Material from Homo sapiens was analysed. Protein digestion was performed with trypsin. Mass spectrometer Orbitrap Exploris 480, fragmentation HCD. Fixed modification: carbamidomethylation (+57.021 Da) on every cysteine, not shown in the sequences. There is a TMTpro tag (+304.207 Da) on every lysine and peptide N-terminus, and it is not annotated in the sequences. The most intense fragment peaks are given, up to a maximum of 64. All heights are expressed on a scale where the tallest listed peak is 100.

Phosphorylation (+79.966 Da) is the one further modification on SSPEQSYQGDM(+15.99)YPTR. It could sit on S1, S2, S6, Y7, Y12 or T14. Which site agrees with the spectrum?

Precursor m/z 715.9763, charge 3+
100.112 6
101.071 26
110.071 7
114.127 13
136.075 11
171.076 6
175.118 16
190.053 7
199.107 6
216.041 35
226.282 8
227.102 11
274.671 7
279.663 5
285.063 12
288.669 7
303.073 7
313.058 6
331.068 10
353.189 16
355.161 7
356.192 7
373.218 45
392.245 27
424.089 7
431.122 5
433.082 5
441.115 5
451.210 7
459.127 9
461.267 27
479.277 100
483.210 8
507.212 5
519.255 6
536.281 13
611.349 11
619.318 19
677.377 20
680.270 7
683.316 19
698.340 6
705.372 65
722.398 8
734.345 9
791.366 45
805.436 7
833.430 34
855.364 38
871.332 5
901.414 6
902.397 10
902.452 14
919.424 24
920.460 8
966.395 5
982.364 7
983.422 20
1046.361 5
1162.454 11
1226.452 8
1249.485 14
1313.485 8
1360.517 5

With the modification on Y7 there is a fit to b6 at 920.460 and y9 at 1226.452; with it on S6 there is not. When tested against b2 at 479.277, b4 at 705.372 and b5 at 833.430, the placement at Y7 holds and the placement at S2 does not. Looking at y4 at 536.281, y7 at 855.364 and y8 at 983.422, the match is with Y7, not with Y12. The peptide is SSPEQSY(+79.97)QGDM(+15.99)YPTR, with the modification on Y7.

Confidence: very strong
Annotation: {"imm Q": 101.071, "imm Y": 136.075, "y1": 175.118, "PT internal": 199.107, "imm Y(ph)": 216.041, "PE internal": 227.102, "SY(+79.97)-CO internal": 303.073, "SY(+79.97)-H2O internal": 313.058, "SY(+79.97) internal": 331.068, "PEQ internal": 355.161, "y3-NH3": 356.192, "y3": 373.218, "b1": 392.245, "QSY(+79.97)-H2O internal": 441.115, "QSY(+79.97) internal": 459.127, "b2-H2O": 461.267, "b2": 479.277, "y8-H2O^2": 483.210, "y4-NH3": 519.255, "y4": 536.281, "y5-CH4SO": 619.318, "a4": 677.377, "y5": 683.316, "b4": 705.372, "y6-CH4SO": 734.345, "y7-CH4SO": 791.366, "a5": 805.436, "b5": 833.430, "y7": 855.364, "b6-H2O": 902.452, "y8-CH4SO": 919.424, "b6": 920.460, "y8-NH3": 966.395, "y8": 983.422, "y9-CH4SO": 1162.454, "y9": 1226.452, "y10-CH4SO": 1249.485, "y10": 1313.485}